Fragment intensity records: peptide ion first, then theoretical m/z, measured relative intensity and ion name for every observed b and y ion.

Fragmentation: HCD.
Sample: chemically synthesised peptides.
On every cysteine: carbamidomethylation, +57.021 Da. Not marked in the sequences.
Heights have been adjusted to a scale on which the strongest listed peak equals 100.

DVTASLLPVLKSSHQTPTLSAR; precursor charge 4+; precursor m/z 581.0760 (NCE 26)
215.103 : 21 b2, 316.150 : 6 b3, 322.690 : 5 y6 2+, 373.214 : 5 y7 2+,
541.306 : 29 y15 3+, 579.000 : 14 y16 3+, 616.695 : 8 y17 3+, 644.373 : 15 y6,
645.706 : 37 y18 3+, 656.852 : 1 y12 2+, 669.385 : 21 y19 3+, 703.067 : 58 y20 3+,
713.394 : 5 y13 2+, 745.420 : 6 y7, 811.455 : 100 y15 2+, 867.997 : 14 y16 2+,
873.479 : 2 y8, 968.055 : 14 y18 2+, 1184.602 : 1 y11

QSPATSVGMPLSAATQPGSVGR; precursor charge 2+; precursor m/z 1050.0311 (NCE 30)
175.119 : 3 y1, 216.098 : 3 b2, 232.140 : 8 y2, 331.209 : 3 y3,
384.188 : 3 b4, 418.241 : 1 y4, 475.262 : 2 y5, 485.235 : 1 b5,
572.309 : 53 y12 2+, 572.315 : 53 y6, 620.836 : 3 y13 2+, 671.336 : 3 b7,
700.374 : 7 y7, 728.357 : 4 b8, 801.421 : 11 y8, 859.398 : 5 b9,
872.458 : 11 y9, 942.486 : 10 y20 2+, 943.496 : 11 y10, 956.451 : 1 b10,
1030.528 : 16 y11, 1143.612 : 3 y12, 1240.664 : 100 y13, 1371.705 : 10 y14,
1428.726 : 44 y15, 1527.795 : 9 y16, 1614.827 : 9 y17, 1715.875 : 3 y18

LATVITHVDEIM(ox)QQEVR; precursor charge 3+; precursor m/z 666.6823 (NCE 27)
175.119 : 8 y1, 185.128 : 27 b2, 274.187 : 9 y2, 286.176 : 9 b3,
403.230 : 7 y3, 403.695 : 3 y6 2+, 460.237 : 4 y7 2+, 531.289 : 14 y4,
659.347 : 20 y5, 700.335 : 12 y11 2+, 750.859 : 22 y12 2+, 798.409 : 4 b14 2+,
806.383 : 22 y6, 807.401 : 50 y13 2+, 856.935 : 22 y14 2+, 907.459 : 100 y15 2+,
919.467 : 8 y7, 942.978 : 33 y16 2+, 1048.509 : 3 y8, 1079.573 : 12 b10,
1163.536 : 14 y9, 1192.657 : 4 b11, 1262.604 : 4 y10

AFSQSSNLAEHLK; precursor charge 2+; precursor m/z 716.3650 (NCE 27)
147.113 : 9 y1, 219.113 : 36 b2, 260.197 : 10 y2, 306.145 : 12 b3,
397.256 : 16 y3, 434.203 : 5 b4, 499.767 : 3 y9 2+, 521.235 : 6 b5,
526.298 : 15 y4, 563.796 : 14 y10 2+, 586.770 : 1 b11 2+, 597.336 : 26 y5,
607.312 : 100 y11 2+, 608.267 : 1 b6, 643.312 : 1 b12 2+, 680.846 : 21 y12 2+,
710.420 : 11 y6, 722.310 : 2 b7, 824.462 : 16 y7, 835.394 : 5 b8,
906.432 : 2 b9, 911.495 : 33 y8, 998.527 : 72 y9, 1035.474 : 2 b10,
1126.585 : 11 y10, 1172.533 : 5 b11, 1213.617 : 38 y11, 1285.617 : 6 b12

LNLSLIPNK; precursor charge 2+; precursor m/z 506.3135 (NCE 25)
147.113 : 12 y1, 228.134 : 100 b2, 261.156 : 14 y2, 341.218 : 35 b3,
358.208 : 91 y3, 428.250 : 14 b4, 471.293 : 22 y4, 541.334 : 15 b5,
584.377 : 26 y5, 671.409 : 71 y6, 784.493 : 59 y7, 898.536 : 21 y8

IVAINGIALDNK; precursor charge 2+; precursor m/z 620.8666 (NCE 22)
147.113 : 2 y1, 213.160 : 81 b2, 261.156 : 11 y2, 284.197 : 53 b3,
376.183 : 14 y3, 397.281 : 18 b4, 422.730 : 2 y8 2+, 479.272 : 3 y9 2+,
489.267 : 10 y4, 511.324 : 8 b5, 514.790 : 16 y10 2+, 560.304 : 24 y5,
564.325 : 8 y11 2+, 568.345 : 5 b6, 673.388 : 5 y6, 681.429 : 6 b7,
730.409 : 24 y7, 752.466 : 5 b8, 844.452 : 61 y8, 865.551 : 3 b9,
957.536 : 26 y9, 980.578 : 3 b10, 1028.573 : 100 y10, 1094.620 : 1 b11,
1127.642 : 5 y11

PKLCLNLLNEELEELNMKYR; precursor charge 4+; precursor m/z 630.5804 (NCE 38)
175.119 : 50 y1, 226.155 : 31 b2, 338.182 : 50 y2, 339.239 : 19 b3,
356.184 : 7 y5 2+, 363.702 : 17 b6 2+, 412.726 : 20 y6 2+, 420.244 : 20 b7 2+,
466.277 : 38 y3, 477.247 : 18 y7 2+, 499.270 : 20 b4, 541.769 : 23 y8 2+,
597.318 : 48 y4, 598.311 : 55 y9 2+, 612.354 : 21 b5, 662.832 : 26 y10 2+,
711.361 : 100 y5, 726.397 : 64 b6, 784.375 : 38 y12 2+, 824.445 : 97 y6,
839.481 : 87 b7, 952.565 : 12 b8, 953.487 : 98 y7, 954.480 : 47 y15 2+,
1082.530 : 97 y8, 1195.614 : 50 y9, 1324.657 : 28 y10, 1324.693 : 28 b11

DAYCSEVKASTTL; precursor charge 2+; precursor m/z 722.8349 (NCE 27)
132.102 : 26 y1, 187.071 : 21 b2, 233.150 : 85 y2, 334.197 : 8 y3,
350.135 : 61 b3, 477.205 : 15 b8 2+, 492.266 : 5 y5, 510.165 : 14 b4,
548.271 : 23 y10 2+, 620.361 : 68 y6, 629.803 : 29 y11 2+, 719.430 : 48 y7,
726.240 : 18 b6, 825.308 : 21 b7, 848.472 : 30 y8, 935.504 : 100 y9,
1024.440 : 14 b9, 1095.535 : 68 y10, 1111.472 : 15 b10, 1212.520 : 11 b11

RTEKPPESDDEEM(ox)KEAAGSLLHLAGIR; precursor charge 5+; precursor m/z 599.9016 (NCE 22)
175.119 : 12 y1, 306.677 : 16 b5 2+, 333.706 : 79 y6 2+, 345.224 : 32 y3,
390.248 : 18 y7 2+, 416.262 : 71 y4, 479.284 : 15 y14 3+, 515.294 : 34 b4,
518.817 : 23 y10 2+, 520.754 : 28 b9 2+, 528.296 : 96 y15 3+, 529.346 : 67 y5,
554.335 : 27 y11 2+, 563.586 : 29 b14 3+, 571.310 : 45 y16 3+, 578.267 : 92 b10 2+,
589.854 : 70 y12 2+, 606.600 : 74 b15 3+, 614.324 : 77 y17 3+, 630.279 : 34 b16 3+,
642.789 : 50 b11 2+, 653.958 : 29 b17 3+, 654.375 : 100 y13 2+, 666.405 : 39 y6,
707.310 : 75 b12 2+, 739.671 : 33 b20 3+, 777.365 : 46 b21 3+, 780.828 : 36 b13 2+